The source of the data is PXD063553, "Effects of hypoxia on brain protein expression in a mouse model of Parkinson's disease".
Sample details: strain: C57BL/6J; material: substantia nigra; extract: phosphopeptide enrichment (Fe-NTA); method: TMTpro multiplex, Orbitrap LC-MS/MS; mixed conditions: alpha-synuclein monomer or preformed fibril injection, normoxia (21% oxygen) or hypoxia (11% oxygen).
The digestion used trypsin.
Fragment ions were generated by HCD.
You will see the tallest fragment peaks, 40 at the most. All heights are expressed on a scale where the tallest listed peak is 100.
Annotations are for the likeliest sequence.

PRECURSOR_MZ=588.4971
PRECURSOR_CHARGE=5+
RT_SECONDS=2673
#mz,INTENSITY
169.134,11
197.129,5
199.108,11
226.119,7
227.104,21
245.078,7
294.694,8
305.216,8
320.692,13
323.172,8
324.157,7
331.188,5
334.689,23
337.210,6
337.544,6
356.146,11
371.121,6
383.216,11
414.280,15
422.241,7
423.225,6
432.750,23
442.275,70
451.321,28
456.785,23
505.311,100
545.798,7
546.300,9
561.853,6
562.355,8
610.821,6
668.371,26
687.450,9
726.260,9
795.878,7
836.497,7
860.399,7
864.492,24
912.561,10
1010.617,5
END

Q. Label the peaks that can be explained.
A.
451.321 y1 +K(+304.21)
294.694 y2(2+) +H
687.450 y3 +V
912.561 y5 +PQ
456.785 y5(2+)
505.311 y6(2+) +P
337.210 y6(3+)
561.853 y7(2+) +L
442.275 b1 +(+304.21)-H
668.371 b3 +PE
334.689 b3(2+)
383.216 b4(2+) +P
864.492 b5 +V
432.750 b5(2+)
545.798 b7(2+) +PE
414.280 a1
836.497 a5
169.134 int. PV-CO
197.129 int. PV
199.108 int. PE-CO
226.119 int. PQ
227.104 int. PE
245.078 int. ED
323.172 int. PPQ
324.157 int. PEP
356.146 int. PEE
422.241 int. PPQV
423.225 int. PEPV
305.216 cleaved tag
337.544 y6(3+) M+1
546.300 b7(2+) M+1

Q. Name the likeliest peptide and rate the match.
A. (+304.21)-HPEPVPEEGS(+79.97)EDELPPQVHK(+304.21)
Probability correct: 0.99

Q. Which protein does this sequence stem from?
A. Autophagy-related protein 9A (Atg9a, Q68FE2), residues 819 to 838.

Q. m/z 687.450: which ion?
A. m/z 687.450: y3, the last 3 residues (VHK), charge 1+.

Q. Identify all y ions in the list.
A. y1, y2, y3, y5, y6 and y7.

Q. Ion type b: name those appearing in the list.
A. b1, b3, b4, b5 and b7.